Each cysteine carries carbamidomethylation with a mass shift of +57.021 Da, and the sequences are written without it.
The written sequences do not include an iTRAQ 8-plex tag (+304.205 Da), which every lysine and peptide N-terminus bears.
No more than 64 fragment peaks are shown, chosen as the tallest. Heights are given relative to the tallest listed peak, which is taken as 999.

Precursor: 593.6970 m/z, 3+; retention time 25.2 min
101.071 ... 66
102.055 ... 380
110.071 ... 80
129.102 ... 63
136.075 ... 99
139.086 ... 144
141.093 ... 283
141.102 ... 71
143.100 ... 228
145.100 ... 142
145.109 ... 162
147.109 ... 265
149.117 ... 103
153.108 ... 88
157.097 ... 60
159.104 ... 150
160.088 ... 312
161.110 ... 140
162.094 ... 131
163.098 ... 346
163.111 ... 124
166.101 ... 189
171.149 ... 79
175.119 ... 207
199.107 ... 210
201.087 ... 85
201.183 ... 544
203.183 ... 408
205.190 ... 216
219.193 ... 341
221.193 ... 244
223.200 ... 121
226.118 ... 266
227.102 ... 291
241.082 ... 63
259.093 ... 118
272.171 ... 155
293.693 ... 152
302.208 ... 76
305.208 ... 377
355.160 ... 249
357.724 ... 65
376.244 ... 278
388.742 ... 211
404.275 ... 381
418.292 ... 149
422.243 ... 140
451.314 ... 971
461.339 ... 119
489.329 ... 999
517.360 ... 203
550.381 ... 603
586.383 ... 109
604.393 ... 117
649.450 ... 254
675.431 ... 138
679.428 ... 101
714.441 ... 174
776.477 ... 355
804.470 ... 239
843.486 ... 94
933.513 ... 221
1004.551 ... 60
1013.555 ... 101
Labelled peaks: 451.314: y1, 550.381: y2, 649.450: y3, 376.244: b1, 489.329: b2, 586.383: b3, 714.441: b4, 843.486: b5, 1013.555: b7-H2O, 461.339: a2, 355.160: internal-PQE, 101.071: imm. Q, 102.055: imm. E, 305.208: intact tag
Best match: ALPQESTVVVK, 99%
PTMs: only the fixed ones
Chemical formula: C66[13C]14H139N19[15N]2O23
Monoisotopic mass: 1778.0763 Da
Precursor error: -4.0 ppm
Share of listed intensity explained: 34%
Protein's organism: Microcystis aeruginosa
Measured neutral mass: 1778.069 Da

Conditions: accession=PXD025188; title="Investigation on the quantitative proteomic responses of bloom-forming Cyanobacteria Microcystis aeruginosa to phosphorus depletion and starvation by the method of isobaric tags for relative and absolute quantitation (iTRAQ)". Derived from Microcystis aeruginosa. Sample conditions: strain: FACHB-905; material: cells; medium: BG-11 with varied phosphorus; time: 7 days; mixed conditions: phosphorus 5.4 mg/L (2 replicates), 0.054 mg/L (3 replicates), 0 mg/L (3 replicates); fraction: SCX fraction 10. The protease here was trypsin. Instrument: Q Exactive HF; fragmentation: HCD.